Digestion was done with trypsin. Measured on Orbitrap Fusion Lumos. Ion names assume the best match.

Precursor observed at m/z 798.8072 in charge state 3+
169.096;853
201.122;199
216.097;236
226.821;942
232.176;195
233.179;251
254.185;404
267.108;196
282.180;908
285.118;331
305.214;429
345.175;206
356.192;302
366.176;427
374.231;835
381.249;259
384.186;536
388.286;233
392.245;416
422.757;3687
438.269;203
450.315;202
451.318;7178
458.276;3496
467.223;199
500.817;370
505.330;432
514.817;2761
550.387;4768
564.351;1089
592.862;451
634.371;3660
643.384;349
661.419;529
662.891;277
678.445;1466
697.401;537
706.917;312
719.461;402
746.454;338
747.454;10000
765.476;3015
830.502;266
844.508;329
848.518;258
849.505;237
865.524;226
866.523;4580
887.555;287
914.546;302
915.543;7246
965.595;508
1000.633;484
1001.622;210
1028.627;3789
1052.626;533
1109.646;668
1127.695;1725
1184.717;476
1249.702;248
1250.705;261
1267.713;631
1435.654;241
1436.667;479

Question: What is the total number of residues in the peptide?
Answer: Length: 18 residues.

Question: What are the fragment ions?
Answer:
y1 451.318
y2 550.387
y3 678.445
y4 765.476
y5 866.523
y6 965.595
y7 1052.626
y8 1109.646
y10 1267.713
b1 392.245
b2 505.330
b3 634.371
b4 747.454
b5 844.508
b6 915.543
b7 1028.627
b8 1127.695
b9 1184.717
y3-NH3 661.419
y5-H2O 848.518
y5-NH3 849.505
y10-H2O 1249.702
a4 719.461
a6 887.555
a7 1000.633
internal PA 169.096
internal VT 201.122
internal SQ 216.097
internal LPA 282.180
internal TGSV 345.175
internal PAIV 381.249
internal PAIVG 438.269
intact tag 305.214
y10-H2O 13C 1250.705

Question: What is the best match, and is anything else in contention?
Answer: (tmtpro)-SLELPAIVGTGSVTSQVK(tmtpro)
Posterior probability: 0.99

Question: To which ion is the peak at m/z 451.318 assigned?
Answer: For m/z 451.318, the assignment is y1: the last residue (K), charge 1+.

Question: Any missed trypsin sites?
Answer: None were missed.

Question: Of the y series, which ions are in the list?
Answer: y1, y2, y3, y4, y5, y6, y7, y8 and y10.

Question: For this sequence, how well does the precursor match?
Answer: The theoretical m/z is 798.8082, which gives an error of -1.2 ppm.